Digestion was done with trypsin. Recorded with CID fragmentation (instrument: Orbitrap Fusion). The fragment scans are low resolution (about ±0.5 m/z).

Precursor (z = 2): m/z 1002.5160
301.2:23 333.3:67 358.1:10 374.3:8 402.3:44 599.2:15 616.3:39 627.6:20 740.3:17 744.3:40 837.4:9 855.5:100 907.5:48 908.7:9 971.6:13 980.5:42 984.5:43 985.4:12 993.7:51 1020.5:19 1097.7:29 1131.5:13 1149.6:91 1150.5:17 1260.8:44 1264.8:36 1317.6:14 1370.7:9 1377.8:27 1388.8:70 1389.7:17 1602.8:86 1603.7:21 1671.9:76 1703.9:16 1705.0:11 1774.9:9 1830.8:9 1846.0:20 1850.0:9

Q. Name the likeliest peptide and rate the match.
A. [+229.1629]-ATPQLDEIYGAPADTGR
Posterior probability: 99%

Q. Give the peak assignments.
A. 855.5 = b6 | 1149.6 = y11 | 1602.8 = y15 | 1671.9 = b14 | 1388.8 = b11 | 333.3 = y3 | 993.7 = parent-H2O 2+ | 907.5 = y9 | 402.3 = b2 | 1260.8 = b9 | 984.5 = b7 | 744.3 = y8 | 616.3 = y6 | 1264.8 = y12 | 1097.7 = b8 | 1377.8 = y13 | 301.2 = b1 | 1603.7 = y15 iso1 | 627.6 = b4 | 1020.5 = y10 | 1150.5 = y11 iso1 | 740.3 = b5 | 1389.7 = b11 iso1 | 1703.9 = y16 | 599.2 = y6-NH3 or a4 | 1317.6 = b10 | 1131.5 = y11-H2O | 985.4 = b7 iso1 | 1705.0 = y16 iso1 | 908.7 = y9 iso1 | 837.4 = b6-H2O | 1370.7 = b11-H2O | 374.3 = a2

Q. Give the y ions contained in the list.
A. y3, y6, y8, y9, y10, y11, y12, y13, y15 and y16.

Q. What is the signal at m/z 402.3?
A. m/z 402.3 = b2; the first 2 residues (AT), charge 1+.

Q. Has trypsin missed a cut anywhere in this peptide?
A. No missed cleavages.

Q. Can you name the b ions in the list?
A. b1, b2, b4, b5, b6, b7, b8, b9, b10, b11 and b14.